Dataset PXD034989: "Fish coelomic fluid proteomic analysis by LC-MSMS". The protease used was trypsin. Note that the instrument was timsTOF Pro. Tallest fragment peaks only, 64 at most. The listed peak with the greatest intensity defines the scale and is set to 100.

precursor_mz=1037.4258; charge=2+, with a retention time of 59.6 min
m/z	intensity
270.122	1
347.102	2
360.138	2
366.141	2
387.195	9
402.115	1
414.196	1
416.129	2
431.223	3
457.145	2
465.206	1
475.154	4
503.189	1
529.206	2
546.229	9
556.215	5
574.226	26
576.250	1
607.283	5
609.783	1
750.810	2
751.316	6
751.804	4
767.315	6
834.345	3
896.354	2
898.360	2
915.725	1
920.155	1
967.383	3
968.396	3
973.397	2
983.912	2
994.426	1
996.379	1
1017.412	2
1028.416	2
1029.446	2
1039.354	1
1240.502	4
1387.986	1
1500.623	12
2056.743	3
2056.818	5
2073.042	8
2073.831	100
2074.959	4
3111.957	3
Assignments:
| m/z | ion |
|---|---|
| 347.102 | int. AC(cam)D |
| 360.138 | b4 |
| 387.195 | y3 |
| 457.145 | b5-H2O |
| 475.154 | b5 |
| 546.229 | a6 |
| 556.215 | b6-H2O |
| 574.226 | b6 |
| 607.283 | y5 |
| 750.810 | y12²⁺ |
| 767.315 | y6 |
| 834.345 | b8 |
| 896.354 | y7 |
| 967.383 | y8 |
| 973.397 | y16²⁺ |
| 1028.416 | precursor-H2O²⁺ |
| 1240.502 | y10 |
| 1500.623 | y12 |
| 2073.831 | precursor |
ID: GAAC(cam)DVPYC(cam)LAEC(cam)GYPDR 0.99
PTMs: carbamidomethylation on C4, carbamidomethylation on C9 and carbamidomethylation on C13
Chemical formula: C86H128N24O30S3
Calculated mass: 2072.8390 Da
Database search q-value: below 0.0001
Protein: Attractin (A0A8C9ZVR1)
Residues: 222-239
Precursor neutral mass: 2072.837 Da